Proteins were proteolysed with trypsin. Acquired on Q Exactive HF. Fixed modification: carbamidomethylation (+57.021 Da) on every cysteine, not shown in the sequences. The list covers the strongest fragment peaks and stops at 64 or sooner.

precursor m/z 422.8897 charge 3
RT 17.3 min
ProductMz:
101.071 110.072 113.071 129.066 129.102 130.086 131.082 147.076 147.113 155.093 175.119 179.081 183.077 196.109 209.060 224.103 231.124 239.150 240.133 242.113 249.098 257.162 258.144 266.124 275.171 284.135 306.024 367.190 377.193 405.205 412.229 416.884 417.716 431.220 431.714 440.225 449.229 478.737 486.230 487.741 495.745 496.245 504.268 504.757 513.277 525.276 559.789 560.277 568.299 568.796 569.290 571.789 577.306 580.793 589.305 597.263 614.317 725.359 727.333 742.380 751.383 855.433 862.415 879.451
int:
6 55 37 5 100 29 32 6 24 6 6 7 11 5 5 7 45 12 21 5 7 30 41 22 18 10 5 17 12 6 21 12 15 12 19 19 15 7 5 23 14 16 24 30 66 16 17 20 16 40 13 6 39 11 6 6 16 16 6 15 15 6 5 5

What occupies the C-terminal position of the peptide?
K, that is, lysine.

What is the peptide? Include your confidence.
  (+42.01)-AQAREEKHQK 85%

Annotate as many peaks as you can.
- y1, 147.11
- y2, 275.17
- y3, 412.23
- y8^2, 513.28
- y9^2, 577.31
- b2, 242.11
- b6, 727.33
- b7, 855.43
- y1-H2O, 129.10
- y1-NH3, 130.09
- y2-H2O, 257.16
- y2-NH3, 258.14
- y8-H2O^2, 504.27
- y9-H2O^2, 568.30
- y9-NH3^2, 568.80
- b2-H2O, 224.10
- b8-H2O^2, 487.74
- precursor-H2O^3, 416.88
- AREE internal, 486.23
- immonium Q, 101.07
- immonium H, 110.07

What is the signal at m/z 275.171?
Ion y2 is the peak at m/z 275.171: the last 2 residues (QK), charge 1+.

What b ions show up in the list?
b2, b6 and b7.

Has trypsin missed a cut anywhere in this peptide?
Cleavage was missed after R4 and K7, for a total of 2.

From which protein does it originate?
Moesin (MSN, P26038), residues 307 to 316 (not unique: other genes encoding it, 2).